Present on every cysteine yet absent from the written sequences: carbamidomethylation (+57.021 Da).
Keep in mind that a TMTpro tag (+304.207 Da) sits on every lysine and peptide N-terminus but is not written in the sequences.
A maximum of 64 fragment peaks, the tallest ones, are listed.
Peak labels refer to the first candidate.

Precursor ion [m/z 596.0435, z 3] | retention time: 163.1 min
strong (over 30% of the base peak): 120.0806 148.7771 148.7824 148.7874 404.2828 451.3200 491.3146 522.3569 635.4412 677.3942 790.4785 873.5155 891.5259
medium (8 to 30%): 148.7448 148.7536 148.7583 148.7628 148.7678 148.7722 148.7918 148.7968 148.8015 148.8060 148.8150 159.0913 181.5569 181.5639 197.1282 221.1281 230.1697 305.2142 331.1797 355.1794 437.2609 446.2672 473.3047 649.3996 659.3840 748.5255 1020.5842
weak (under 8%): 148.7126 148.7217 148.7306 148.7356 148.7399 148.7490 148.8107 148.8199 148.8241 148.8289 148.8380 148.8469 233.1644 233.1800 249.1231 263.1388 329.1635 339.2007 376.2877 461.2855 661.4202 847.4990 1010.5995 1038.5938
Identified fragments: 451.3200 y1, 522.3569 y2, 635.4412 y3, 748.5255 y4, 404.2828 b1, 491.3146 b2, 677.3942 b3, 790.4785 b4, 891.5259 b5, 1038.5938 b6, 473.3047 b2-H2O, 659.3840 b3-H2O, 873.5155 b5-H2O, 1020.5842 b6-H2O, 376.2877 a1, 649.3996 a3, 1010.5995 a6, 221.1281 int. TF-CO, 249.1231 int. TF, 120.0806 imm. F, 159.0913 imm. W, 305.2142 whole tag
Candidates: {"VSWITFLLAK": "near certain"}
PTMs: only the fixed ones | Elemental formula: C75[13C]14H142N14[15N]4O19 | Theoretical neutral mass: 1785.1050 Da | Explained intensity: 55% | Bonds covered: 9 of 9 | From protein: Retinoblastoma-associated protein (RB1, P06400) | Order not shown by the fragments: none

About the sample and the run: Species of origin: Homo sapiens. Conditions of this sample: strain: HEK293T; material: cell lysate; extract: DBIA-labelled cysteine peptides, streptavidin enrichment. Enzyme: trypsin. Instrument: Orbitrap Eclipse, HCD.